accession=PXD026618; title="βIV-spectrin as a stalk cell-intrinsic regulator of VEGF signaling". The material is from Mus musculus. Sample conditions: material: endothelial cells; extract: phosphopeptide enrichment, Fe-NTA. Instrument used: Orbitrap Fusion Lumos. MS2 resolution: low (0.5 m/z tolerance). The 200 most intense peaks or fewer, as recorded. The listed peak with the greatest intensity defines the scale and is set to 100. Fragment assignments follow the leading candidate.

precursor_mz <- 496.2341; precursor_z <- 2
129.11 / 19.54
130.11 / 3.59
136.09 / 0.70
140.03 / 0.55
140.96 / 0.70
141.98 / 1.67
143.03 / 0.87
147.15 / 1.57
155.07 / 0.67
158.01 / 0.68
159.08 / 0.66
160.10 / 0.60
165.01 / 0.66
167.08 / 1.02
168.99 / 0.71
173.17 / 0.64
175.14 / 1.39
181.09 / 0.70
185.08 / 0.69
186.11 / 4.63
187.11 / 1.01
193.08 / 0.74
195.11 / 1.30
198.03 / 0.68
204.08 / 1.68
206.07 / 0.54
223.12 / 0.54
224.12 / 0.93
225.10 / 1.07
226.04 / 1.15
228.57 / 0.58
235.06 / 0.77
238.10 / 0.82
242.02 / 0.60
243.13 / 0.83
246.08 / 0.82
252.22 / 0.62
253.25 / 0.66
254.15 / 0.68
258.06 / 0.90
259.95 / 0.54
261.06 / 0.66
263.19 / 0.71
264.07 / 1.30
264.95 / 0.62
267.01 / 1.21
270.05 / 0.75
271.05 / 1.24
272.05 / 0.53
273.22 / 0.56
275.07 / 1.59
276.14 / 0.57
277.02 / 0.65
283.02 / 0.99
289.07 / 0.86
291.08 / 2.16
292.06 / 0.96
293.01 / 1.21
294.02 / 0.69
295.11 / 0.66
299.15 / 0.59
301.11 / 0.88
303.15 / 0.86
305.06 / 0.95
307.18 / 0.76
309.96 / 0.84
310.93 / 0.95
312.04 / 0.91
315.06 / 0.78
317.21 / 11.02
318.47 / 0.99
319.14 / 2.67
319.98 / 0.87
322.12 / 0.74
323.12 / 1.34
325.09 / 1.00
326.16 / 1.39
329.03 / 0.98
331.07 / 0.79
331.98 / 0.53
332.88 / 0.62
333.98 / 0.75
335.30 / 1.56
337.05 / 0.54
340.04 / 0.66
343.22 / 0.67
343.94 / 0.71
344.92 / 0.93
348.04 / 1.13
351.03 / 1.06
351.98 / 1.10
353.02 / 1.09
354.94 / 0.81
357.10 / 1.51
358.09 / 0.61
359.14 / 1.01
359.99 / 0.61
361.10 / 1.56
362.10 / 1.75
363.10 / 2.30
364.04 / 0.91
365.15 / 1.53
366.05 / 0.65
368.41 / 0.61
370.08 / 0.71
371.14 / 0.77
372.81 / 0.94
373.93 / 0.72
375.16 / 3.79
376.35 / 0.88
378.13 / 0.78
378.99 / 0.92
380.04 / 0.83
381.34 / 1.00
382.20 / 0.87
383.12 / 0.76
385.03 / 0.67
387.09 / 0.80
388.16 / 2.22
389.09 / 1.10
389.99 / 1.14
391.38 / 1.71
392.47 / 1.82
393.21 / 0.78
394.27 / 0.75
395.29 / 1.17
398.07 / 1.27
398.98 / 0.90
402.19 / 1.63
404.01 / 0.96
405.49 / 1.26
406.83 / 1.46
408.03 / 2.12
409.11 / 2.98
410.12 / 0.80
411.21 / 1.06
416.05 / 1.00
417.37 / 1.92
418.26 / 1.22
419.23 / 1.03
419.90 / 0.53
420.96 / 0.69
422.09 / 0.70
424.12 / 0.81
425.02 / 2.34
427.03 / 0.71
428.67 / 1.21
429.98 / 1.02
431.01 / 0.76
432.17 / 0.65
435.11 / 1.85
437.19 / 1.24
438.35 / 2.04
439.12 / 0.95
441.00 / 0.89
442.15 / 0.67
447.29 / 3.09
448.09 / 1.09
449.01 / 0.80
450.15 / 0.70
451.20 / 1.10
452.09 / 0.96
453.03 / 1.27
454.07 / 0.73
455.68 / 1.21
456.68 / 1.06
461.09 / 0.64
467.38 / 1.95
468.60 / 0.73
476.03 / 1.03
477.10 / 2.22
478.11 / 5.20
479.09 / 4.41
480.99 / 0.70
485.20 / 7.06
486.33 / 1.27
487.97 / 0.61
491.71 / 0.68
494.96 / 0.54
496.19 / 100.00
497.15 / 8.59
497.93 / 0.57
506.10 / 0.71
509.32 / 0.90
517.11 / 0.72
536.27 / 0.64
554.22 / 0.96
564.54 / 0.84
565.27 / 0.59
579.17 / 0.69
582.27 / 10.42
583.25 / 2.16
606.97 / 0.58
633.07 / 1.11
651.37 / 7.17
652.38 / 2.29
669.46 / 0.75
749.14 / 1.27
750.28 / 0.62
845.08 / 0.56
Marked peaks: 147.15 is y1, 204.08 is y2, 291.08 is y3, 388.16 is y4, 485.20 is y5, 375.16 is y7^2, 129.11 is y1-H2O, 186.11 is y2-H2O, 651.37 is y7-H3PO4, 409.11 is b5-H3PO4, 447.29 is p-H3PO4^2, 410.12 is b5-H3PO4+i, 486.33 is y5+i
Best hit: GGKPS[+79.9663]PPSGK (99%)
Elemental formula: C39H67N12O16P; Theoretical neutral mass: 990.4536 Da; Mass error: +0.1 ppm; Protein match: Cyclin-L2 (Ccnl2, Q9JJA7); Location: 341-350; Organism: Mus musculus; Neutral mass: 990.454 Da; Residues the ladder does not order: G1-K3, P4-S5